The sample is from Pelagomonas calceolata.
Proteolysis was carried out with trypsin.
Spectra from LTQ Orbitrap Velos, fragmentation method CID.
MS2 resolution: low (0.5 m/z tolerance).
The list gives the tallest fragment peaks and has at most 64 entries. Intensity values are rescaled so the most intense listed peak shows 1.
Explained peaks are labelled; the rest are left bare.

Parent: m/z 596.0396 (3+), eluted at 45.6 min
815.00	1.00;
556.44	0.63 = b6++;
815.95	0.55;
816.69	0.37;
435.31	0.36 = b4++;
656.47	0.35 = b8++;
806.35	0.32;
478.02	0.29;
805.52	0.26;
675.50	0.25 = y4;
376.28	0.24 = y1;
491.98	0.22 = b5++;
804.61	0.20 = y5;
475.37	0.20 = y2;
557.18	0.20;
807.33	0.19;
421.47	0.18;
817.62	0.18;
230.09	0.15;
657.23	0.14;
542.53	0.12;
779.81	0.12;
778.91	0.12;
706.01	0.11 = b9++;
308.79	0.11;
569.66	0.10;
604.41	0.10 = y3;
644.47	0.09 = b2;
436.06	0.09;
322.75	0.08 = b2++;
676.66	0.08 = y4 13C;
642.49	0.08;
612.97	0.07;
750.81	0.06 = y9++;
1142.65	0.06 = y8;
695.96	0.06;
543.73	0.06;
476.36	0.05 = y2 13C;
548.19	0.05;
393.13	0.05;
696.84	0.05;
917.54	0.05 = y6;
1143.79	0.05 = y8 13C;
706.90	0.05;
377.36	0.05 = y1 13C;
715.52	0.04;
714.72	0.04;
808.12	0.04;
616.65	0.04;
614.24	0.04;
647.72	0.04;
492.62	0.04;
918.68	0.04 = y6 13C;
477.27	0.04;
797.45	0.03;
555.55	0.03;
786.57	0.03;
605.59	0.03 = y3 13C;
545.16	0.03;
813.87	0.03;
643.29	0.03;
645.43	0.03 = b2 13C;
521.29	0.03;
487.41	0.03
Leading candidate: (tmt)-GK(tmt)PQIEAEVK(tmt) (confidence 0.99)
Modifications: a TMT 6/10/11-plex tag on the N-terminus, a TMT 6/10/11-plex tag on K2 and a TMT 6/10/11-plex tag on K10; Formula: C72[13C]12H143N16[15N]3O22; Monoisotopic mass: 1785.0969 Da; Precursor mass error: +0.1 ppm; Share of listed intensity explained: 38%; Backbone bonds with an ion: 8 of 9; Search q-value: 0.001